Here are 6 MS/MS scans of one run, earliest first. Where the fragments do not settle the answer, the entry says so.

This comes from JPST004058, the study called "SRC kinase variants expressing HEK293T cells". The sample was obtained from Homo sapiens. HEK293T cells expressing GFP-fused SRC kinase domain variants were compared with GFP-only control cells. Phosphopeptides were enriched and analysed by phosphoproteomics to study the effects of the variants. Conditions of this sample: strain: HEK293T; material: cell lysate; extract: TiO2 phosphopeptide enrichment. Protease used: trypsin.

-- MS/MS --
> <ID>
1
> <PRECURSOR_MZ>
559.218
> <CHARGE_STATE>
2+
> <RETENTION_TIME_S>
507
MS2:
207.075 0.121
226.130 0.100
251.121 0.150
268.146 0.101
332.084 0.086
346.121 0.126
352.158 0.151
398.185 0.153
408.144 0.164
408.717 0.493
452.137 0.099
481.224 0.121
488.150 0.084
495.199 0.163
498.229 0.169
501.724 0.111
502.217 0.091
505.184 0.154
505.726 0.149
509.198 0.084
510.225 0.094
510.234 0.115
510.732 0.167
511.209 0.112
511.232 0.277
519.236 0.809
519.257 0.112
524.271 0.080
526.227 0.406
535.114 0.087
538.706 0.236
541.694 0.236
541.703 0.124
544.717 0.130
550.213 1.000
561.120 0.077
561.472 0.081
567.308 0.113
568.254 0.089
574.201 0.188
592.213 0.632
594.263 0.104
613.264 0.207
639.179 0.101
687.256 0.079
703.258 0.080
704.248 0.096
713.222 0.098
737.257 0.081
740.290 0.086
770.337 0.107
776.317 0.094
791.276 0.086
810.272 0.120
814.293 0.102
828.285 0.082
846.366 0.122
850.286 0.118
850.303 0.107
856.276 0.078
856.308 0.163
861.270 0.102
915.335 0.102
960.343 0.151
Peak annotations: 505.18 (y3 +Y[Phospho]SR), 592.21 (y4 +S), 850.30 (y6 +EE), 526.23 (b4), 613.26 (b5 +S), 856.28 (b6 +Y[Phospho]), 488.15 (y3-NH3), 574.20 (y4-H2O), 703.26 (y5-H2O), 495.20 (y7-NH3++), 509.20 (b4-NH3), 498.23 (a4), 510.23 (p-H3PO4++), 550.21 (p-H2O++)
Candidate sequences:
- [Gln->pyro-Glu]-QREESY[Phospho]SR (98%)
Monoisotopic mass: 1116.4237 Da
Bond coverage: 4 of 7
Order not fixed by the main ion series: Q1-R2, S7-R8

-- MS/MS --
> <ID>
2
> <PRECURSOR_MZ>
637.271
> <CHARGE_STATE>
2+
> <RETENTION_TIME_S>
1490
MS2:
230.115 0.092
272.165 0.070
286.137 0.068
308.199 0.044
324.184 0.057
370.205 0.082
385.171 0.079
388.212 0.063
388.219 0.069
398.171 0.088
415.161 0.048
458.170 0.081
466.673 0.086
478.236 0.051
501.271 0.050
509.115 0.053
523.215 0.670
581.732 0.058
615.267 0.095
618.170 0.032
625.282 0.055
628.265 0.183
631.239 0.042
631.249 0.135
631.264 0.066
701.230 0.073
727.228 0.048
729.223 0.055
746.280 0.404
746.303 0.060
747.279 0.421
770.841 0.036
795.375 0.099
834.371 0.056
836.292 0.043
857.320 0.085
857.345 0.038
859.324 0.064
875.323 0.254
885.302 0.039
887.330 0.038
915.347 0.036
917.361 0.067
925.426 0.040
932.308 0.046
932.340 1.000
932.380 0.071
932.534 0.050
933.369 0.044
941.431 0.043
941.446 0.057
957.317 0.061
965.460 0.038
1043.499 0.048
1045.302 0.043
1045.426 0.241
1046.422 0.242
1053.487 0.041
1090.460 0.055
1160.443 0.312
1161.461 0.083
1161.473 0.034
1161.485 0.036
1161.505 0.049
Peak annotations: 388.22 (y4), 631.25 (y5 +Y[Phospho]), 746.28 (y6 +D), 875.32 (y7 +E), 932.34 (y8 +G), 466.67 (y8++), 1045.43 (y9 +L), 523.22 (y9++), 1160.44 (y10 +D), 370.21 (y4-H2O), 625.28 (b6-H2O), 628.27 (p-H2O++), 286.14 (int. DLG), 1046.42 (y9 isotope)
Candidate sequences:
- LDLGEDY[Phospho]PSGK (99%)
Monoisotopic mass: 1272.5275 Da
Bond coverage: 7 of 10
Order not fixed by the main ion series: P8-K11

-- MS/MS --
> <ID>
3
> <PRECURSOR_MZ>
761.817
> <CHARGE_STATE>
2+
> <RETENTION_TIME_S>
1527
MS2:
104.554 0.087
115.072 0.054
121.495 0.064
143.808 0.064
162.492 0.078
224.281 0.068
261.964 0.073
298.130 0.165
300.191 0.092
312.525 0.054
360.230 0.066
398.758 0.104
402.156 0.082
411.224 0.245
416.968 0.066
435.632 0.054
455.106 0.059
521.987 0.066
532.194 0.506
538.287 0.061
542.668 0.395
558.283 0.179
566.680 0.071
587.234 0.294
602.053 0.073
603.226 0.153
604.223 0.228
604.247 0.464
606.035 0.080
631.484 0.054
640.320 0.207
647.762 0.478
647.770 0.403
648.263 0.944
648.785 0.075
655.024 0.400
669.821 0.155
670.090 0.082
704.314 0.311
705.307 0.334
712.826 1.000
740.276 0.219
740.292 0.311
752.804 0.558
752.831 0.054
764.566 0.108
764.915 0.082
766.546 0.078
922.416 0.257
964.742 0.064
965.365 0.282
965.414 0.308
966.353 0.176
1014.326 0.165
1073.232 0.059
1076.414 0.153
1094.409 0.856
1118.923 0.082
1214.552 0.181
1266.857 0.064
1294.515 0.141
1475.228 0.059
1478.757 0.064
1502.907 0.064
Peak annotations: 965.37 (y7), 1094.41 (y8 +E), 300.19 (b3 +VSL), 558.28 (b5 +EE), 603.23 (y9-H2O++), 411.22 (b4-H2O), 712.83 (p-H3PO4++), 752.80 (p-H2O++)
Candidate sequences:
- VSLEEIY[Phospho]HGST[Phospho]K (55%)
- VSLEEIY[Phospho]HGS[Phospho]TK (25%)
The peaks do not settle the modification site.

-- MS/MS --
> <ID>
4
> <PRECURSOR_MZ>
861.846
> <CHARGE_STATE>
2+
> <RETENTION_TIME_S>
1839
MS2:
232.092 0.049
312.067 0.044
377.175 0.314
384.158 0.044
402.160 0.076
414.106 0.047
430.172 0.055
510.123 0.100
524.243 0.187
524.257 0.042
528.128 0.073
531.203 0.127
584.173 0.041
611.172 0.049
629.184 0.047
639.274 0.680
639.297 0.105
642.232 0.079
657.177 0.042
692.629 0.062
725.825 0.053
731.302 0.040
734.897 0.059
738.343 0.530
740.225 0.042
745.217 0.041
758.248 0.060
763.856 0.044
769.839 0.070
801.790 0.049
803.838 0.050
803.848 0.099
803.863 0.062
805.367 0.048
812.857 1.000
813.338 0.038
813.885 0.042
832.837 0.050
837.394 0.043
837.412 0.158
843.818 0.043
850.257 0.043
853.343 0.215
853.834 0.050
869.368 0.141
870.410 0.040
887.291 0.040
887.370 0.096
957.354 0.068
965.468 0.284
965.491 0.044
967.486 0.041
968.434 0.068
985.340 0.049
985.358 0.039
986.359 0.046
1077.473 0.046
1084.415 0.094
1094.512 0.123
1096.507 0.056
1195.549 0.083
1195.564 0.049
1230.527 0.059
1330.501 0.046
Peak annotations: 377.18 (y3 +SDR), 524.24 (y4 +F), 639.27 (y5 +D), 738.34 (y6 +V), 837.41 (y7 +V), 965.47 (y8 +Q), 1094.51 (y9 +E), 1195.56 (y10 +T), 232.09 (b3 +SSG), 528.13 (b5 +S[Phospho]E), 629.18 (b6 +T), 985.36 (b9 +EQV), 1084.42 (b10 +V), 1077.47 (y9-NH3), 725.83 (y13-H3PO4++), 510.12 (b5-H2O), 531.20 (b6-H3PO4), 611.17 (b6-H2O), 740.23 (b7-H2O), 887.37 (b9-H3PO4), 957.35 (a9), 812.86 (p-H3PO4++), 853.34 (p-NH3++), 986.36 (b9 isotope)
Candidate sequences:
- SSGS[Phospho]ETEQVVDFSDR (90%)
Monoisotopic mass: 1721.6782 Da
Bond coverage: 9 of 14
Order not fixed by the main ion series: S1-G3, S4-E5, S13-R15

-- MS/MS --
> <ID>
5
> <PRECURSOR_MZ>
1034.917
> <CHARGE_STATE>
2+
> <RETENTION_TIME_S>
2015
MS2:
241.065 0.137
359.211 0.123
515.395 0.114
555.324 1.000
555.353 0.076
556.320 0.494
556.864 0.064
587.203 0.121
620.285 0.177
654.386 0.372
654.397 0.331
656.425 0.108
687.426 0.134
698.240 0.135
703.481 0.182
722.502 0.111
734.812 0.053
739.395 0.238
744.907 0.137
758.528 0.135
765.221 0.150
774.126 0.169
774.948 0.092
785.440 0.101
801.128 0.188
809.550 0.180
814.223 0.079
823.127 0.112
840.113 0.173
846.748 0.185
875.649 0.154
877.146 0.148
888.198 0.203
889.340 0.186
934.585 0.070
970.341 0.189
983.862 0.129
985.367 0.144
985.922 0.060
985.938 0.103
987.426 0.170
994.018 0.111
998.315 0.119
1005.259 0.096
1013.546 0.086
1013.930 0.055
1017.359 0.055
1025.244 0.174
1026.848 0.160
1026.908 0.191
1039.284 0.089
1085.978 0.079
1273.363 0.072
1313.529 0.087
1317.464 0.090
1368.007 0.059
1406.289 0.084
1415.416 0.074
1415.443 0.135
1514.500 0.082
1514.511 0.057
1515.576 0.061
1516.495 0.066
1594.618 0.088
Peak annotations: 555.32 (y5), 654.40 (y6 +V), 814.22 (b7), 1415.44 (b12), 1514.50 (b13 +V), 587.20 (b6-H3PO4), 1317.46 (b12-H3PO4), 985.92 (p-H3PO4++)
Candidate sequences:
- GDSES[Phospho]EEDEDLEVPVPSR (50%)
- GDS[Phospho]ESEEDEDLEVPVPSR (10%)
The peaks do not settle the modification site.

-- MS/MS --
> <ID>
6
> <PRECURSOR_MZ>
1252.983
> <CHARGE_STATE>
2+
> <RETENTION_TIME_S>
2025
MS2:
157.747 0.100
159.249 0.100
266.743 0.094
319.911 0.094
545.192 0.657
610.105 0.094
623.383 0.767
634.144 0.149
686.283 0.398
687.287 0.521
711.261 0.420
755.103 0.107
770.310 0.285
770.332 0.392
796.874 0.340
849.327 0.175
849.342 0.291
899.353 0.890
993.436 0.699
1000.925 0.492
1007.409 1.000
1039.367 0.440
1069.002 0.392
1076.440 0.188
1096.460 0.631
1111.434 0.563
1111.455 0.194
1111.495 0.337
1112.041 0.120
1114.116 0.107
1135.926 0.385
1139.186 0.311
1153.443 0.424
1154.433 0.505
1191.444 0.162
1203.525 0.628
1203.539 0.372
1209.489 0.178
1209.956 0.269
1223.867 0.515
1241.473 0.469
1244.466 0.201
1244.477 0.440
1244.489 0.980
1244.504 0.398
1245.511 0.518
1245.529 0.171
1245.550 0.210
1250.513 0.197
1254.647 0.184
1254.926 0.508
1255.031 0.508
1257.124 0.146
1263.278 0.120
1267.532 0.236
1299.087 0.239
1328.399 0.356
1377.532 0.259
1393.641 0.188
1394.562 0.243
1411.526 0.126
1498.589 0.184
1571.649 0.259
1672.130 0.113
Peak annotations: 770.31 (y6), 899.35 (y7 +E), 1111.43 (y9 +PD), 1411.53 (y12 +NGE), 1498.59 (y13 +S), 686.28 (b5), 849.34 (b6 +Y), 1007.41 (b8 +SA), 1394.56 (b12), 1076.44 (b9-H2O), 1191.44 (b10-NH3), 1377.53 (b12-NH3), 1244.48 (p-NH3++)
Candidate sequences:
- TVIEY[Phospho]YSASNGEPDEDAYDMR (80%)
- TVIEYY[Phospho]SASNGEPDEDAYDMR (5%)
The peaks do not settle the modification site.